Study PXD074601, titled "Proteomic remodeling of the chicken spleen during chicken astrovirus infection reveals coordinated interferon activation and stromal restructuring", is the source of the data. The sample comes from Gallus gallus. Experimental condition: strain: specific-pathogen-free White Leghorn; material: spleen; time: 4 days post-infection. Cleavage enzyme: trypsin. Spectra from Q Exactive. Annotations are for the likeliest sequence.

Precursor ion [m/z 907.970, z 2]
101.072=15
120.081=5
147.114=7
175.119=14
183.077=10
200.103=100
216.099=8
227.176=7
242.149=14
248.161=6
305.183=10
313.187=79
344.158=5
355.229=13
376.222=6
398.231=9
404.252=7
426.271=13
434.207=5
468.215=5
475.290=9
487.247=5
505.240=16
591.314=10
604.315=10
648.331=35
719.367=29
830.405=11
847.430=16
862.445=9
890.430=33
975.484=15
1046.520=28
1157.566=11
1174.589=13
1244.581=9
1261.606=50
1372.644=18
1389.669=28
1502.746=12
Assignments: 101.072 [imm Q], 147.114 [y1], 183.077 [b2-NH3], 200.103 [b2], 216.099 [internal-QS], 227.176 [internal-LL], 242.149 [internal-QL], 248.161 [y2], 313.187 [b3], 344.158 [internal-QSQ], 376.222 [y3], 426.271 [b4], 487.247 [y4-NH3], 591.314 [y5], 648.331 [y6], 719.367 [y7], 830.405 [y8-NH3], 847.430 [y8], 975.484 [y9], 1046.520 [y10], 1157.566 [y11-NH3], 1174.589 [y11], 1244.581 [y12-NH3], 1261.606 [y12], 1372.644 [y13-NH3], 1389.669 [y13], 1502.746 [y14]
Sequence: AQLLQSQAQQAGSQQTK
Posterior probability: 0.99
PTMs: none
Molecular formula: C74H127N25O28
Explained intensity: 79%
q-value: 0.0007
From protein: Septin 11 (SEPTIN11, A0A8V0XBE4)
Position in protein: 402-418
Residues the ladder does not order: A1-Q2, S13-Q14